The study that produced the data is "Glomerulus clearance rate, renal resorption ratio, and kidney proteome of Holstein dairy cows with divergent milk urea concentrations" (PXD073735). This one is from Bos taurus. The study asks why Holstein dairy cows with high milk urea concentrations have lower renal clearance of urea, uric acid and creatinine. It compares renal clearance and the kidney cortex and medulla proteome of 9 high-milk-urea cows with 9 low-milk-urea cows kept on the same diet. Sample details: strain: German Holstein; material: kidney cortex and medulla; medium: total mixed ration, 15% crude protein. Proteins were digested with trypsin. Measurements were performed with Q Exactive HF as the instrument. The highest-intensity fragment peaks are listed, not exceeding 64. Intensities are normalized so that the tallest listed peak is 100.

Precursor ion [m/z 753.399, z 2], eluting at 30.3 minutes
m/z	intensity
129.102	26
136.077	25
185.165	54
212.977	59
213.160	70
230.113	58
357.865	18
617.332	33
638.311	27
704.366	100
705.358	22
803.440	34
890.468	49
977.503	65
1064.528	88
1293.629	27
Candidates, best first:
#1 VLTQSSSVSGSLGQR (very high)
Monoisotopic mass: 1504.7845 Da
Explained intensity: 80%
Backbone bonds with an ion: 7 of 14
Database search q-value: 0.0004
Peptide ends: one end was not made by the enzyme
Stretches of unproven order: V1-L2, T3-Q4, G10-R15
Identified fragments:
129.102	26	unassigned
136.077	25	unassigned
185.165	54	a2
212.977	59	unassigned
213.160	70	b2
230.113	58	TQ internal
357.865	18	unassigned
617.332	33	y6
638.311	27	y13-H2O 2+
704.366	100	y7
705.358	22	unassigned
803.440	34	y8
890.468	49	y9
977.503	65	y10
1064.528	88	y11
1293.629	27	y13